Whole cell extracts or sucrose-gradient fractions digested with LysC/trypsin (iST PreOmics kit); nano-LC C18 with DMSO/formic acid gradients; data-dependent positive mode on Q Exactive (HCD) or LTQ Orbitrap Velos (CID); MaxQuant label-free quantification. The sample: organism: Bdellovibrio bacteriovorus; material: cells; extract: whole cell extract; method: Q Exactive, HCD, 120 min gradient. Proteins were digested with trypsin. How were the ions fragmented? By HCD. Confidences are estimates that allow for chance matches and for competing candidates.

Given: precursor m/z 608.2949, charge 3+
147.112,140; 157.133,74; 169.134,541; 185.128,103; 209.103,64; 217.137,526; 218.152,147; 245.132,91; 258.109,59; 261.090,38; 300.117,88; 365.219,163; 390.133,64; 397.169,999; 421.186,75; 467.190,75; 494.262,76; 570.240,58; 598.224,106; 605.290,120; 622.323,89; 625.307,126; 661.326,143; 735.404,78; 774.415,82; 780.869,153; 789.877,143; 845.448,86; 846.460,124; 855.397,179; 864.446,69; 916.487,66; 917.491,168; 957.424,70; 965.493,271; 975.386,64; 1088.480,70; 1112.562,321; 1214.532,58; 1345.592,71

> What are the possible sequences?
  IMEEAHFTEIQEFAK (prob. 99%)

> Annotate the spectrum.
147.112 y_1, 218.152 y_2, 365.219 y_3, 494.262 y_4, 622.323 y_5, 735.404 y_6, 864.446 y_7, 965.493 y_8, 1112.562 y_9, 789.877 y_13++, 855.397 y_14++, 245.132 b_2, 1088.480 b_9, 605.290 y_5-NH3, 780.869 y_13-H2O++, 217.137 a_2, 209.103 int. AH, 258.109 int. QE, 261.090 int. ME, 390.133 int. MEE, 467.190 int. EEAH
Likely interfering peptide: ALIAALSDVNAR/2 at m/z 607.35, with 185.128 b_2, 661.326 y_6, 774.415 y_7, 845.448 y_8, 916.487 y_9